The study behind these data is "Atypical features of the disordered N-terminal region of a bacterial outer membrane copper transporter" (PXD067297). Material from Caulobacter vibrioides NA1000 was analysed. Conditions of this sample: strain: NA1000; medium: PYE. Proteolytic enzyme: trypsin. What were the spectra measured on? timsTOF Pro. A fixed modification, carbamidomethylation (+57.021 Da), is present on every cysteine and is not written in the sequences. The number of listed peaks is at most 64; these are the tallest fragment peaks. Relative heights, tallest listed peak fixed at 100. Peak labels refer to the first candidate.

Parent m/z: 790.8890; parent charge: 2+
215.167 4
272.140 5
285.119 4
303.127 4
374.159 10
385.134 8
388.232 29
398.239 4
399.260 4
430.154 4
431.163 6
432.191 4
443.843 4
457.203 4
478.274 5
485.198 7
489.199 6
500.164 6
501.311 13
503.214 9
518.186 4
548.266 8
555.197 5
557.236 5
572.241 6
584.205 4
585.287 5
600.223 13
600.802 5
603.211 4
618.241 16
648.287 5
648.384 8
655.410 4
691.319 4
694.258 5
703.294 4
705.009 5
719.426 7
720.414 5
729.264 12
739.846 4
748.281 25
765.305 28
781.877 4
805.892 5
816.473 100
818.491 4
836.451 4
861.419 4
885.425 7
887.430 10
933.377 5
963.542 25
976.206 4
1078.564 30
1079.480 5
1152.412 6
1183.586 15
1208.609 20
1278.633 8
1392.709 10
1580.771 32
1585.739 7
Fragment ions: 388.232: y3 +VNR, 501.311: y4 +I, 648.384: y5 +F, 719.426: y6 +A, 816.473: y7 +P, 963.542: y8 +F, 1078.564: y9 +D, 1278.633: y11 +AE, 1392.709: y12 +N, 303.127: b3 +TSN, 503.214: b5 +AE, 618.241: b6 +D, 765.305: b7 +F, 933.377: b9 +PA, 272.140: y2-17, 285.119: b3-18, 485.198: b5-18, 600.223: b6-18, 748.281: b7-17, 781.877: precursor-18(2+), 1580.771: precursor, 430.154: internal-NAED, 489.199: internal-EDFP
ID: TSNAEDFPAFIVNR
Conf.: 99%
Modifications: none
Chemical formula: C70H105N19O23
Theoretical neutral mass: 1579.7631 Da
Intensity explained: 61%
Source protein: 3-hydroxybutyryl-CoA dehydrogenase (CCNA_00752, A0A0H3C7Q1)
Residues: 179-192
Protein's organism: Caulobacter vibrioides
Measured neutral mass: 1579.763 Da
Cleavage: one end was not made by the enzyme
Stretches of unproven order: T1-S2, A4-E5, V12-R14